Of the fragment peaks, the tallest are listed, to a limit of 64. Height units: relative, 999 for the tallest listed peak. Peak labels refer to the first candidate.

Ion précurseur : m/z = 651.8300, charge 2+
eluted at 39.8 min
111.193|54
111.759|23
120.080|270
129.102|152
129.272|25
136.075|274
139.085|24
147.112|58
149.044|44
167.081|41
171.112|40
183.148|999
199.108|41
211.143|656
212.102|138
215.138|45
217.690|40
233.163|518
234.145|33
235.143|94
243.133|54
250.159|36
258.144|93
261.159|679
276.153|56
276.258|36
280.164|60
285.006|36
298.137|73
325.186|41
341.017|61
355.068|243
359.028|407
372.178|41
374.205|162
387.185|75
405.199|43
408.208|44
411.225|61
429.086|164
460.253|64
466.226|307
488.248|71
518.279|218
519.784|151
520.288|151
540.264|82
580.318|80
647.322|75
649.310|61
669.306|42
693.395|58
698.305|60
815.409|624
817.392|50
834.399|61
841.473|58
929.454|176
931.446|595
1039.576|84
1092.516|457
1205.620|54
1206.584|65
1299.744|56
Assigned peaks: y1+ +K 147.112 | y2+ +E 276.153 | y3+ +E 405.199 | y4+ +L 518.279 | y5+ +E 647.322 | y7+ +PA 815.409 | y7++ 408.208 | y8+ +N 929.454 | y9+ +Y 1092.516 | b2+ +PL 211.143 | b3+ +Y 374.205 | b4+ +N 488.248 | y1-H2O+ 129.102 | y2-H2O+ 258.144 | y3-H2O+ 387.185 | a2+ 183.148 | a4+ 460.253 | internal-NP 212.102 | internal-EL-CO 215.138 | internal-EL 243.133 | internal-PAE 298.137 | internal-PAEL 411.225 | internal-PAELE 540.264 | internal-PAELEE 669.306 | immonium Y 136.075
Peptide: PLYNPAELEEK (confident, 99%)
Mods: none; Elemental formula: C59H91N13O20; Calculated mass: 1301.6503 Da; Explained intensity: 49%; Source protein: Isopentenyl-diphosphate delta-isomerase 2 (IDI2, Q9BXS1); Residues: 89-99; Organism: Homo sapiens; Measured neutral mass: 1301.645 Da; Stretches of unproven order: P1-L2, P5-A6

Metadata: The sample was prepared from Homo sapiens. The technique used to fragment the peptides was HCD.